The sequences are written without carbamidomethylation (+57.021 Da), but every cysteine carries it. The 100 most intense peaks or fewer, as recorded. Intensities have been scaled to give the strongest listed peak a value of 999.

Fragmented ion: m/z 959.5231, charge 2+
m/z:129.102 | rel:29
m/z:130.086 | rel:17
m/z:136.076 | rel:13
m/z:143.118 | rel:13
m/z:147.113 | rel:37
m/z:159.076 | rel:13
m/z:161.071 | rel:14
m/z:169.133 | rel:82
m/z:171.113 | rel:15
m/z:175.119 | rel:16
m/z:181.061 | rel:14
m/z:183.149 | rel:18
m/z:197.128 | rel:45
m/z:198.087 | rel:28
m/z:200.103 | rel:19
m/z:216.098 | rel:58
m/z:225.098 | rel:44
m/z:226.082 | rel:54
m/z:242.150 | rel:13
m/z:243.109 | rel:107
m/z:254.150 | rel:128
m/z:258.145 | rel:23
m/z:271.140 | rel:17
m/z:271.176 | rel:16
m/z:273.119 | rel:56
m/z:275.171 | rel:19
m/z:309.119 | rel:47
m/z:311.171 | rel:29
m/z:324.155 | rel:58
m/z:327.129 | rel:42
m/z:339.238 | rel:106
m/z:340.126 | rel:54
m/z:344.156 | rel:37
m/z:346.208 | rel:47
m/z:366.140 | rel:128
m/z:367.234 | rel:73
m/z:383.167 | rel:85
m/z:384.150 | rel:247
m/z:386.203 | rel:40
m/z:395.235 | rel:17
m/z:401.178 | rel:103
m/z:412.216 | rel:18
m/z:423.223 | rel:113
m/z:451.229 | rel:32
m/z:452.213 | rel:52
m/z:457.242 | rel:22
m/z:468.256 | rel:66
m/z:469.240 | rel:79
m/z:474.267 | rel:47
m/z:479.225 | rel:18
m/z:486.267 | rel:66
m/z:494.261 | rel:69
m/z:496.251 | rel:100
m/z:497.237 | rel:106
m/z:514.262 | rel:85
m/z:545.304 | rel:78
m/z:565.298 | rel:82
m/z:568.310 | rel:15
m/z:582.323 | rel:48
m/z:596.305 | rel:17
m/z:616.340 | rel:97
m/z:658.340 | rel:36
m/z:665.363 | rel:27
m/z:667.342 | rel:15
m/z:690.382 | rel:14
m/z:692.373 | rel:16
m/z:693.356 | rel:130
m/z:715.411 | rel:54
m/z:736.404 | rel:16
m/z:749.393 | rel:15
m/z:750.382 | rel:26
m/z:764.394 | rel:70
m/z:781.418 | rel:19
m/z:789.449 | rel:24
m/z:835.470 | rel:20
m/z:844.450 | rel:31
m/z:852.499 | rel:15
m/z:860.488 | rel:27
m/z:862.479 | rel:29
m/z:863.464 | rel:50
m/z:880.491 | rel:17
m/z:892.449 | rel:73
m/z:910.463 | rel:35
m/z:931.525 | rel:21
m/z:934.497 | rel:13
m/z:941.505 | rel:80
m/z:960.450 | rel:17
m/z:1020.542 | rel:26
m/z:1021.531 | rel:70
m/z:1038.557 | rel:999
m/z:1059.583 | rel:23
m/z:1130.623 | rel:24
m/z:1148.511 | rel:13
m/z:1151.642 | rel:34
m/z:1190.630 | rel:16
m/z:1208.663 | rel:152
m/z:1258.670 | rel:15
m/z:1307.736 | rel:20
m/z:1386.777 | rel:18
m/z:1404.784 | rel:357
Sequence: QNTGLPVGLPPEVAAQAQK
Conf.: 0.99
Modifications: none; Calculated monoisotopic mass: 1917.0320 Da; Precursor mass error: -0.2 ppm; Explained intensity: 78%; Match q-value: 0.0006; Residues whose order the peaks leave open: Q1-N2
Fragment assignments: {"147.11": "y1 +K", "275.17": "y2 +Q", "346.21": "y3 +A", "474.27": "y4 +Q", "545.30": "y5 +A", "616.34": "y6 +A", "715.41": "y7 +V", "844.45": "y8 +E", "941.51": "y9 +P", "1038.56": "y10 +P", "1151.64": "y11 +L", "1208.66": "y12 +G", "1307.74": "y13 +V", "1404.78": "y14 +P", "243.11": "b2 +QN", "344.16": "b3 +T", "401.18": "b4 +G", "514.26": "b5 +L", "880.49": "b9", "129.10": "y1-H2O", "130.09": "y1-NH3", "258.15": "y2-NH3", "457.24": "y4-NH3", "1020.54": "y10-H2O", "1021.53": "y10-NH3", "1386.78": "y14-H2O", "225.10": "b2-H2O", "226.08": "b2-NH3", "327.13": "b3-NH3", "383.17": "b4-H2O", "384.15": "b4-NH3", "496.25": "b5-H2O", "497.24": "b5-NH3", "692.37": "b7-H2O", "693.36": "b7-NH3", "749.39": "b8-H2O", "750.38": "b8-NH3", "862.48": "b9-H2O", "863.46": "b9-NH3", "486.27": "a5", "852.50": "a9", "143.12": "int. GL-CO", "159.08": "int. TG", "169.13": "int. PV-CO", "171.11": "int. GL", "197.13": "int. PV", "198.09": "int. NT-H2O", "200.10": "int. AQ", "216.10": "int. NT", "242.15": "int. VAA", "254.15": "int. PVG", "271.14": "int. AAQ", "273.12": "int. NTG", "324.16": "int. PPE", "367.23": "int. GLPV", "386.20": "int. NTGL", "423.22": "int. PPEV", "494.26": "int. PPEVA", "565.30": "int. PPEVAA", "596.31": "int. PEVAAQ"}

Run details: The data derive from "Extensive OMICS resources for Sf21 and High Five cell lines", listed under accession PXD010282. The study covers Spodoptera frugiperda and Trichoplusia ni. Conditions of this sample: strain: Sf21; material: cells; extract: tryptic peptides, high pH reversed-phase prefractionated; method: MaxQuant Andromeda peak list, HCD FTMS. Cleavage enzyme: trypsin. Processing: isotope clusters collapsed and converted to charge 1; other peaks left as measured.